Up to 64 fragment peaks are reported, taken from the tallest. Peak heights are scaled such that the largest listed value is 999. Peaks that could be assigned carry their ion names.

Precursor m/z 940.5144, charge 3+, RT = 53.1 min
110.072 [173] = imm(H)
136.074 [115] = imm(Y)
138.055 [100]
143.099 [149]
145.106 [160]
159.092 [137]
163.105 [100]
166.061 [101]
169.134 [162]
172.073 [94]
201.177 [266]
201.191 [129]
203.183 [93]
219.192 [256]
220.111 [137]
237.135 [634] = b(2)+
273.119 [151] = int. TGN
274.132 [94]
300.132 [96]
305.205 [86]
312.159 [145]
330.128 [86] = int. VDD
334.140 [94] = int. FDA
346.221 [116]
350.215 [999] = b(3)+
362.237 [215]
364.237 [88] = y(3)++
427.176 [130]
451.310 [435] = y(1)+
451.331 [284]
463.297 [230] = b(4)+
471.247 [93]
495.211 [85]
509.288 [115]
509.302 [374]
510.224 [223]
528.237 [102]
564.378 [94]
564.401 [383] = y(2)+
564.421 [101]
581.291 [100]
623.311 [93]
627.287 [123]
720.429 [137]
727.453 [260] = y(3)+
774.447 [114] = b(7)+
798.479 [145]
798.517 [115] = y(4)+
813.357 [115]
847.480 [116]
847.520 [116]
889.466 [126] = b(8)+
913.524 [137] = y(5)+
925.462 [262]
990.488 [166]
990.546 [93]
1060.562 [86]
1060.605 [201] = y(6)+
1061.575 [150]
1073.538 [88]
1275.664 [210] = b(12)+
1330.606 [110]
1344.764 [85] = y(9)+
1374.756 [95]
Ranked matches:
1) VHILPVDDTVEGVTGNLFDAYLK[iTRAQ8plex]: 0.99
Elemental formula: C122[13C]7H203N30[15N]O39; Explained intensity: 43%; Cleavages seen: 13 of 22; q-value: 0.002; Residues whose order the peaks leave open: V1-H2, P5-D7, T9-G12, V13-T14, G15-L17

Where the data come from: Biological source: Arachis hypogaea. Proteins were proteolysed with trypsin. MS/MS acquired on TripleTOF 5600.